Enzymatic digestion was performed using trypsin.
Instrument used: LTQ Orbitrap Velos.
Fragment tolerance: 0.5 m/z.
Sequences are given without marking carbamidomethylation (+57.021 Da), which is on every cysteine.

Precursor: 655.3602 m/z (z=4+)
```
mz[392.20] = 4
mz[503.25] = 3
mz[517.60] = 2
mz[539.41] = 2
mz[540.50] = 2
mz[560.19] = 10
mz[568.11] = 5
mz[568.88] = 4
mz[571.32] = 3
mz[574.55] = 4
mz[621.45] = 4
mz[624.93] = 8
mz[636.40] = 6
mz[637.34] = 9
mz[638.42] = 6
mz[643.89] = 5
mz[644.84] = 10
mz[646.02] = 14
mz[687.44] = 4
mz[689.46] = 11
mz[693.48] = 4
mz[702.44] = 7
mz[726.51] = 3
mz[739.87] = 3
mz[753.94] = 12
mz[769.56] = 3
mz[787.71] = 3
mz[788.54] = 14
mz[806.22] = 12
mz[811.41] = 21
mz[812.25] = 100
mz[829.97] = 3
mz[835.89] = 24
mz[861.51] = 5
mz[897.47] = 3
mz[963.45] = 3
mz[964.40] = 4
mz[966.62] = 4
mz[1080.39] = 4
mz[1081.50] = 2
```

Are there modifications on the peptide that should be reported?
Yes. Mods: a SILAC label on K6 and a heavy SILAC label on R24.

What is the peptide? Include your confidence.
IAAGEK[+4.0251]IPLSQEEITLQGHAFEAR[+6.0201]
Estimated probability: 99%
Also possible: nothing close

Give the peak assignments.
624.93 is y11^2 | 689.46 is y12^2 | 753.94 is y13^2 | 861.51 is y15^2 | 644.84 is y17^3 | 788.54 is y21^3 | 812.25 is y22^3 | 835.89 is y23^3 | 687.44 is b7 | 897.47 is b9 | 621.45 is b12^2 | 806.22 is y22-18^3

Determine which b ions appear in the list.
b7, b9 and b12.

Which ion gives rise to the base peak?
m/z 812.25 corresponds to y22^3, i.e. the last 22 residues (AGEKIPLSQEEITLQGHAFEAR), charge 3+.

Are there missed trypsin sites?
None present.

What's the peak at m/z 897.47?
Ion b9 is the peak at m/z 897.47: the first 9 residues (IAAGEKIPL), charge 1+.